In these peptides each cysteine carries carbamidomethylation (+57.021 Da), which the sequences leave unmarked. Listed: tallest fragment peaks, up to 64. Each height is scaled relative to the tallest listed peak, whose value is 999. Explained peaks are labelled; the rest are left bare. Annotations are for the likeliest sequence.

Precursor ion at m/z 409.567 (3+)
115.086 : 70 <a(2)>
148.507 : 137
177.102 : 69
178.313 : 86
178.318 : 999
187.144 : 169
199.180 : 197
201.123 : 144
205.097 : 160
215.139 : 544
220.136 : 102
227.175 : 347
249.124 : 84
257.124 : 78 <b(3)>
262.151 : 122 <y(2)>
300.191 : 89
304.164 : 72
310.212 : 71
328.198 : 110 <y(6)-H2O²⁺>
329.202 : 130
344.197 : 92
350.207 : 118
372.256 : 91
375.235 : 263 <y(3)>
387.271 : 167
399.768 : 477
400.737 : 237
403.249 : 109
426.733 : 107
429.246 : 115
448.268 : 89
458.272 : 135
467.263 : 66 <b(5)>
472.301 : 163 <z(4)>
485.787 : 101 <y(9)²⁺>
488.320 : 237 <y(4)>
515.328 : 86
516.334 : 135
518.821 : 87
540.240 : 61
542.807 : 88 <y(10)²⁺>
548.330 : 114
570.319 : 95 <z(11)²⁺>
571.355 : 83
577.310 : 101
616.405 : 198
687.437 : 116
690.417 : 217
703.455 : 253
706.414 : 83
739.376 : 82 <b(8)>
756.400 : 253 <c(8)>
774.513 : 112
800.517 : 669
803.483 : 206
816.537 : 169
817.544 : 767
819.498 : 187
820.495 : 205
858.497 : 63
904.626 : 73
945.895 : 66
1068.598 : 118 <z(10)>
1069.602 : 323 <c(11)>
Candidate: AANPISANLISR
Conf.: confident
Other possibilities: none
Bond coverage: 8 of 11; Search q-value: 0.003; Residues whose order the peaks leave open: P4-I5, S6-N8

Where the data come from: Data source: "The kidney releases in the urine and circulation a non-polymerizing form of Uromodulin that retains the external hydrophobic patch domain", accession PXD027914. Experimental condition: organism: Homo sapiens; method: Orbitrap Fusion Lumos, trypsin digest, EThcD. Protease used: trypsin. Tandem mass spectra were obtained by EThcD.